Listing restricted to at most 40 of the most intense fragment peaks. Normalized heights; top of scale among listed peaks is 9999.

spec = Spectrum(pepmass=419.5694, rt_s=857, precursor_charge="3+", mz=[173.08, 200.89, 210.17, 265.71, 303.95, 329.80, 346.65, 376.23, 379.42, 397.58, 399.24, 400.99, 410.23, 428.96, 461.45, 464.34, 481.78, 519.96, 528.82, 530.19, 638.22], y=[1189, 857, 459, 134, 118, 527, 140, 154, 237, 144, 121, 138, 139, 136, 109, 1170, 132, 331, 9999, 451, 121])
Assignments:
y6: 530.19
y8++ +VK: 379.42
y10++ +VA: 464.34
y11++ +E: 528.82
b2 +TV: 200.89
a2: 173.08
First choice: TVEVAVKGPGSGR - 99%
Mods: none | Chemical formula: C53H93N17O18 | Monoisotopic mass: 1255.6884 Da | Matched intensity: 83% | Backbone bonds with an ion: 4 of 12 | Protein: Small ribosomal subunit protein uS11 (rpsK, A0A2T5IP70) | Protein positions: 80-92 | Species: Trichococcus patagoniensis | Measured neutral mass: 1255.686 Da | Stretches of unproven order: T1-V2, V4-A5, V6-K7, G8-R13

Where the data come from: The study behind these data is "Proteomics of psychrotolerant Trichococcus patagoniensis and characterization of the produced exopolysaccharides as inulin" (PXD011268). organism=Trichococcus patagoniensis. Experimental condition: strain: DSM 18806T; material: cells; treatment: growth at 30 °C; extract: French press lysate, in-gel tryptic digest; fraction: gel slice d. The digest was prepared with trypsin. Instrument: LTQ Orbitrap; fragmentation: CID. Fragment tolerance: 0.5 m/z.